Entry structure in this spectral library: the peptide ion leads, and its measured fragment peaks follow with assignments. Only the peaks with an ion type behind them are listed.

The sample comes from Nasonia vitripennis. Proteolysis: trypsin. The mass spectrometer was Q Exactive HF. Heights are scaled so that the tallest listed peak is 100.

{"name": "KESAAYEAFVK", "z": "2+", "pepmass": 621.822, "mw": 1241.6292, "mz": [101.108,102.055,120.081,129.102,130.087,136.076,147.112,207.112,235.107,240.134,241.118,246.181,258.144,393.247,464.288,593.336,612.811,613.306,756.390,827.433,850.395,898.463,985.497,997.452,1096.526,1114.536], "intensity": [7,3,37,100,15,12,35,27,4,23,3,16,8,7,9,3,3,10,9,7,13,10,36,15,10,25], "assignment": ["a_1","immonium E","immonium F","y_1-H2O","y_1-NH3","immonium Y","y_1","int. AY-CO","int. AY","b_2-H2O","b_2-NH3","y_2","b_2","y_3","y_4","y_5","parent-H2O(2+)","parent-NH3(2+)","y_6","y_7","b_8","y_8","y_9","b_9","b_10","y_10"]}
Estimated confidence: 99%

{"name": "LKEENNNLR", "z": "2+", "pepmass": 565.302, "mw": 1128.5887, "mz": [84.044,84.081,86.097,101.108,102.055,175.119,225.160,240.134,242.185,258.143,371.226,402.244,500.252,508.759,556.782,630.334,759.373,870.402,871.392,888.415], "intensity": [3,32,16,2,7,16,6,4,18,2,10,2,8,43,7,16,26,7,7,100], "assignment": ["immonium E-H2O","immonium K-NH3","immonium L/I","immonium K","immonium E","y_1","b_2-NH3","int. KE-H2O","b_2","int. KE","b_3","y_3","y_8-NH3(2+)","y_8(2+)","parent-NH3(2+)","y_5","y_6","y_7-H2O","y_7-NH3","y_7"]}
Estimated confidence: 99%